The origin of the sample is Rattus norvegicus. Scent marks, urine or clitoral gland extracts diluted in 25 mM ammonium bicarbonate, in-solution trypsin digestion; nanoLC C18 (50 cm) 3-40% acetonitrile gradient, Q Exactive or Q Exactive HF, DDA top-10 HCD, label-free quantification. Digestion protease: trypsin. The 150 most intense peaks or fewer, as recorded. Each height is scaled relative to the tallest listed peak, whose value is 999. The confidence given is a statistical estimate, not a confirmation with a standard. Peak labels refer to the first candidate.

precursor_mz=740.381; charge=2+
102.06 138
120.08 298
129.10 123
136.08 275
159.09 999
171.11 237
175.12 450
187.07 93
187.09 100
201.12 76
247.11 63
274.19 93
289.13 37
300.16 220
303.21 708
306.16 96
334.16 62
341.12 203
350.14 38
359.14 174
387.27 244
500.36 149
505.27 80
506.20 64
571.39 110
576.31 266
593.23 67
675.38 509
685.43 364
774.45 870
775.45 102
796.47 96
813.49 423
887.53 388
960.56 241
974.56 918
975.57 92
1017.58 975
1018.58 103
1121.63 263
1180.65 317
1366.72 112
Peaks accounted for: 120.08: imm(F) | 159.09: imm(W) | 171.11: int. VA | 175.12: y1 | 201.12: int. SI | 303.21: y2 | 306.16: int. WF-CO | 334.16: int. WF | 341.12: b3-H2O | 359.14: b3 | 505.27: y4 | 506.20: b4 | 576.31: y5 | 593.23: b5 | 675.38: y6 | 774.45: y7 | 775.45: y7 13C | 887.53: y8 | 974.56: y9 | 975.57: y9 13C | 1121.63: y10
Putative peptide: GDWFSIVVASDKR, 99%
Calculated monoisotopic mass: 1478.7518 Da; Intensity explained: 62%; Cleavage: one end was not made by the enzyme